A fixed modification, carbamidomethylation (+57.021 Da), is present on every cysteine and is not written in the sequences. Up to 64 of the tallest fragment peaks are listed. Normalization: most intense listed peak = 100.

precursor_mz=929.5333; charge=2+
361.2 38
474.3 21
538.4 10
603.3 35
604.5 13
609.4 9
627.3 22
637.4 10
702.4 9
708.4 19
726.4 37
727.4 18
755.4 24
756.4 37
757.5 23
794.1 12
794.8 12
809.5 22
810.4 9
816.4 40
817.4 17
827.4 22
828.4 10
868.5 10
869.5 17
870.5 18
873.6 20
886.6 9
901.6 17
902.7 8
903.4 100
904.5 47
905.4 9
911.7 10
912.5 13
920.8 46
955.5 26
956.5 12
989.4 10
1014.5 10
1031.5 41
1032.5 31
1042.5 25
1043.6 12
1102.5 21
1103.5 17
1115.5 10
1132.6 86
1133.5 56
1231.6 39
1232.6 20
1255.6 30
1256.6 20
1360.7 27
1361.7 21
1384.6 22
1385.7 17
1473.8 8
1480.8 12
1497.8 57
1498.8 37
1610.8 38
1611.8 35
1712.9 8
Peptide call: ASLLLEVTQSNVEIITK - confident, 99%
Modified residues: none | Molecular formula: C82H144N20O28 | Calculated monoisotopic mass: 1857.0459 Da | Mass error: +3.3 ppm | Bond coverage: 13 of 16 | Measured neutral mass: 1857.052 Da | Order not shown by the fragments: A1-L3, T16-K17
Peak assignments:
  361.2 y3 +ITK
  474.3 y4 +I
  603.3 y5 +E
  702.4 y6 +V
  816.4 y7 +N
  903.4 y8 +S
  1031.5 y9 +Q
  1132.6 y10 +T
  1231.6 y11 +V
  1360.7 y12 +E
  1473.8 y13 +L
  794.1 y14^2 +L
  627.3 b6
  726.4 b7 +V
  827.4 b8 +T
  955.5 b9 +Q
  1042.5 b10 +S
  1255.6 b12 +NV
  1384.6 b13 +E
  1497.8 b14 +I
  1610.8 b15 +I
  1115.5 y10-NH3
  609.4 b6-H2O
  708.4 b7-H2O
  809.5 b8-H2O
  1480.8 b14-NH3
  1014.5 y9-NH3 or a10
  920.8 precursor-H2O^2
  604.5 y5 iso1
  727.4 b7 iso1
  810.4 b8-H2O iso1
  817.4 y7 iso1
  828.4 b8 iso1
  904.5 y8 iso1
  956.5 b9 iso1
  1032.5 y9 iso1
  1043.6 b10 iso1
  1133.5 y10 iso1
  1232.6 y11 iso1
  1256.6 b12 iso1
  1361.7 y12 iso1
  1385.7 b13 iso1
  1498.8 b14 iso1
  1611.8 b15 iso1

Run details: Conditions of this sample: run type: standard; material: synthetic tryptic peptide pool. Acquisition details: instrument Orbitrap Fusion ETD, fragmentation CID. Fragment m/z values are accurate only to about 0.5. Material: synthetic peptides.